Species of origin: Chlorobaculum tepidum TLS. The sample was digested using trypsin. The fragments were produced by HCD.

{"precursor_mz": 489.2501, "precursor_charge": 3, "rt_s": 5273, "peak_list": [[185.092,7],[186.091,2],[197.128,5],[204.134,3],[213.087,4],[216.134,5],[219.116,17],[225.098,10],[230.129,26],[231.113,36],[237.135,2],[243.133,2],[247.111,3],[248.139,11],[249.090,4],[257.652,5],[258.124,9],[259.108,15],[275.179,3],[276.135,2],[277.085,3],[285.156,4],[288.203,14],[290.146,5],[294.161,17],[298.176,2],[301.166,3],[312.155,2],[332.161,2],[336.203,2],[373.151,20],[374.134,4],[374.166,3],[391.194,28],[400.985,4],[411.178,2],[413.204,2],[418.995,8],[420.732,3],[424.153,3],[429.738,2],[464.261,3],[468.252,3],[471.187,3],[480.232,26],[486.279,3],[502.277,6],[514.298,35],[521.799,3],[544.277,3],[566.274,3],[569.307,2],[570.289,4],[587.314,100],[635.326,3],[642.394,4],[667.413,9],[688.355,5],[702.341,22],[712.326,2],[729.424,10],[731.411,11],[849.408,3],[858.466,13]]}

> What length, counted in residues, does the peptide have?
Number of residues: 12.

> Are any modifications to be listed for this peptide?
Yes - oxidation on M1.

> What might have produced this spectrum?
M[+15.9949]EFAIESKPELR [99%]

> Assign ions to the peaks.
514.298 is y4, 288.203 is y2, 858.466 is y7, 729.424 is y6, 257.652 is y4++, 213.087 is b2-CH4SO, 249.090 is a2, 642.394 is y5, 544.277 is b5-CH4SO, 486.279 is y8++, 521.799 is y9++, 420.732 is y7-H2O++, 277.085 is b2, 424.153 is b3, 429.738 is y7++

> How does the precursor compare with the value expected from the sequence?
+0.1 ppm, based on a calculated m/z of 489.2500.